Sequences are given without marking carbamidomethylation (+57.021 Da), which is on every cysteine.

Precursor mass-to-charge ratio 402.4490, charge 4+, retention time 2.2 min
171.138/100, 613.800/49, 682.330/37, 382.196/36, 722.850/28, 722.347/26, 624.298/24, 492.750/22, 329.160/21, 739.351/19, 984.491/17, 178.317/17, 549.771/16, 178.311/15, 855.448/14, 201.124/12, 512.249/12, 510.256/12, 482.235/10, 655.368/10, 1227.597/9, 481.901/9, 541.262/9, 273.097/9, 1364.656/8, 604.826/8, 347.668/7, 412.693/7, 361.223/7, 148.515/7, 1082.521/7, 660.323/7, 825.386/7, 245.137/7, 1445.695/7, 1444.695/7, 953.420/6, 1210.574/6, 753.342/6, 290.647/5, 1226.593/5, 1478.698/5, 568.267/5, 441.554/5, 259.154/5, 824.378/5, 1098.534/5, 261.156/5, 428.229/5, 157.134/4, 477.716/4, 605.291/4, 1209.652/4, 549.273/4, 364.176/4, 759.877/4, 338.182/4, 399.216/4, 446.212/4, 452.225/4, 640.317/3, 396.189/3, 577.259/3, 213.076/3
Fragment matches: 261.156 [y2 +NK], 640.317 [y5 +NQH], 549.273 [y9 2+], 441.554 [y11 3+ +PQ], 245.137 [z2 +NK], 382.196 [z3 +H], 624.298 [z5 +NQ], 753.342 [z6 +E], 824.378 [z7 +A], 412.693 [z7 2+], 953.420 [z8 +E], 722.347 [z12 2+], 481.901 [z12 3+], 541.262 [b9 2+], 605.291 [b10 2+ +Q], 399.216 [c3 +FHP], 655.368 [c5 +QK], 855.448 [c7 +EA], 428.229 [c7 2+], 984.491 [c8 +E], 492.750 [c8 2+], 1098.534 [c9 +N], 549.771 [c9 2+], 1226.593 [c10 +Q], 613.800 [c10 2+], 682.330 [c11 2+ +H], 739.351 [c12 2+ +N], 825.386 [z7+H], 1082.521 [z9+H], 1444.695 [z12+H], 364.176 [b3-H2O], 482.235 [z12 3+ 13C], 722.850 [z12 2+ 13C], 1445.695 [z12+H 13C]
Hits:
1. FHPQKEAENQHNK (confident)
Mass error: +1.3 ppm
Share of listed intensity explained: 57%
Bond coverage: 12 of 12
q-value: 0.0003
Species: Homo sapiens

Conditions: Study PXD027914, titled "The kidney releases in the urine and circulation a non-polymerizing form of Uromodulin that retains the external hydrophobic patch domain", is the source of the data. The biological source of the sample is Homo sapiens. Experimental condition: method: Orbitrap Fusion Lumos, trypsin digest, EThcD. The protease used was trypsin. Precursors were fragmented using EThcD.